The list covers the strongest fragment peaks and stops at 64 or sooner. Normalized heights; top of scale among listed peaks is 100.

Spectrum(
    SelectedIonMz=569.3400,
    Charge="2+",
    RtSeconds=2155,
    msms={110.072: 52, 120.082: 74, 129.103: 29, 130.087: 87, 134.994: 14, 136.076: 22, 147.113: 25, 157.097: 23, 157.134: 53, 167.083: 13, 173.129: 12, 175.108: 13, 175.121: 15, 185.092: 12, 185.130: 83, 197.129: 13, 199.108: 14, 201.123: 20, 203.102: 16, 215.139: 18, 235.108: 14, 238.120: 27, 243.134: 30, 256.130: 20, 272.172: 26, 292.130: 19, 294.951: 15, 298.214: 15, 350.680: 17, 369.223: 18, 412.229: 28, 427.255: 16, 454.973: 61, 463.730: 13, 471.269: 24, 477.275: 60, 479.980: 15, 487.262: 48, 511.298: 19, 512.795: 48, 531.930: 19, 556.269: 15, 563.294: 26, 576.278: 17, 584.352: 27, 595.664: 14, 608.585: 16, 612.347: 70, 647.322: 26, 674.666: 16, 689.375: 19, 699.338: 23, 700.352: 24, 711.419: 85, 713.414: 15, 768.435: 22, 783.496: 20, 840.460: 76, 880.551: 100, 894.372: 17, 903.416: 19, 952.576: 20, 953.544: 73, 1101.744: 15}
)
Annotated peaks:
y1+ +K	147.113
y3+ +HQ	412.229
y4+ +V	511.298
y5+ +T	612.347
y6+ +V	711.419
y7+ +E	840.460
y8+ +L	953.544
y8++	477.275
y9++ +A	512.795
b2+ +LA	185.130
b3+ +L	298.214
b4+ +E	427.255
y1-H2O+	129.103
y1-NH3+	130.087
a2+	157.134
VT-CO internal	173.129
VT internal	201.123
LE-CO internal	215.139
LE internal	243.134
imm(H)	110.072
Putative IDs:
1. LALEVTVHQK	very likely, 90%
Modifications: none; Monoisotopic mass: 1136.6554 Da; Backbone bonds with an ion: 8 of 9

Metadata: The sample originates from Homo sapiens. The digesting enzyme was trypsin. Fragmentation technique: HCD.